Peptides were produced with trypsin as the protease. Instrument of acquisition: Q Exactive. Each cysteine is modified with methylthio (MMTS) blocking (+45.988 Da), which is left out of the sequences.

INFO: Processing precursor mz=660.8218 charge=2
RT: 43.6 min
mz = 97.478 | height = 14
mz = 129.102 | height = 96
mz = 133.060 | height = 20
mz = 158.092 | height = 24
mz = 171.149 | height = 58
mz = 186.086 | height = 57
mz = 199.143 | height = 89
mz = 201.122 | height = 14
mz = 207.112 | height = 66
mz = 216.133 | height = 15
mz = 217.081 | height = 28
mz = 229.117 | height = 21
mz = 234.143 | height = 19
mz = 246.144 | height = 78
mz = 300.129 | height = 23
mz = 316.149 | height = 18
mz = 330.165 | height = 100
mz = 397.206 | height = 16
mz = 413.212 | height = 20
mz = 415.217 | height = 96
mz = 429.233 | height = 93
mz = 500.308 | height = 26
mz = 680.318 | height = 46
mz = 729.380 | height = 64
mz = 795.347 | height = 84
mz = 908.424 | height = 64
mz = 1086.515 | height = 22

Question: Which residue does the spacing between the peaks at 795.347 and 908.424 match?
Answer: The difference is 113.077, which corresponds to leucine or isoleucine (L/I), residue mass 113.084.

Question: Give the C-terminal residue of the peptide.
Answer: K (lysine).

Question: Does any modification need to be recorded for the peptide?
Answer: No.

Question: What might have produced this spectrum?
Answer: NANLIDGSTNSSK (0.99)

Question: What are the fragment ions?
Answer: y1-H2O at 129.10 | y8 at 795.35 | y9 at 908.42 | b2 at 186.09 | y7 at 680.32 | a2 at 158.09 | b3 at 300.13 | b4 at 413.21 | y2 at 234.14 | y2-H2O at 216.13

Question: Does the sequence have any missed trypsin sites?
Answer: The peptide contains none.